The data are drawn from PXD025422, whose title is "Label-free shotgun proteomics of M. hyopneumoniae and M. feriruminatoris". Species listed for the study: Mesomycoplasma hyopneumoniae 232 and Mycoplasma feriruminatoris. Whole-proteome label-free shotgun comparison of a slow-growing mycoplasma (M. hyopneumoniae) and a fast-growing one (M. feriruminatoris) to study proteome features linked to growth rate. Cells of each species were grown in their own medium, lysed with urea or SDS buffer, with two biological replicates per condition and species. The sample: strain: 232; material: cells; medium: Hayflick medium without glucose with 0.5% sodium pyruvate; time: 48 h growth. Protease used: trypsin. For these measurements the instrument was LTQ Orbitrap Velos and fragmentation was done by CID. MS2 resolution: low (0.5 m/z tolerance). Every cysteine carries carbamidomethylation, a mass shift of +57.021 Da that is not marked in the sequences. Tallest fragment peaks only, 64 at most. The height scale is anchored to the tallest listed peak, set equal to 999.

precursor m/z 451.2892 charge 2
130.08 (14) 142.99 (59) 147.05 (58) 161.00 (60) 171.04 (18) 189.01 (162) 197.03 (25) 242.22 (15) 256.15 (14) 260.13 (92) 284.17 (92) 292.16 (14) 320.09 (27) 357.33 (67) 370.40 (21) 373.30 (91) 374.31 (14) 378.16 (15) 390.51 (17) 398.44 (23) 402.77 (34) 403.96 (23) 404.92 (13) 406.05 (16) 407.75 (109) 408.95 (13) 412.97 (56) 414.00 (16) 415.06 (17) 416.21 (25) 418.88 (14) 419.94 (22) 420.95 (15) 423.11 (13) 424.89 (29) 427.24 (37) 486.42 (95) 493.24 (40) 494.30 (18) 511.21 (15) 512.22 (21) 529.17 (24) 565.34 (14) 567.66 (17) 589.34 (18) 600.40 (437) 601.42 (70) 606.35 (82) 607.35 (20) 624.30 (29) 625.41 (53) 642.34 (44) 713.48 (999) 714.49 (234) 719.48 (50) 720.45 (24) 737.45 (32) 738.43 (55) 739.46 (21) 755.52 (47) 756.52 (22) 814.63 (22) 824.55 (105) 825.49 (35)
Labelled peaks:
mz,ion
147.05,y1+
161.00,a2+
189.01,b2+
260.13,y2+
284.17,b3-H2O+
357.33,y6++
373.30,y3+
374.31,y3+ isotope
407.75,y7++
416.21,b4+
486.42,y4+
512.22,b5-NH3+
529.17,b5+
600.40,y5+
601.42,y5+ isotope
624.30,b6-H2O+
625.41,b6-NH3+
642.34,b6+
713.48,y6+
714.49,y6+ isotope
737.45,b7-H2O+
738.43,b7-NH3+
739.46,b7-NH3+ isotope
755.52,b7+
756.52,b7+ isotope
814.63,y7+
Plausible peptides:
  STLNLLLK, 99%
Mods: none
Elemental formula: C41H76N10O12
Precursor mass error: -0.6 ppm
Matched intensity: 75%
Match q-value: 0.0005
Protein match: PDxFFG protein (mhp165, Q601N7)
Location: 1443-1450
Organism: Mesomycoplasma hyopneumoniae
Observed mass: 900.564 Da
Order not shown by the fragments: none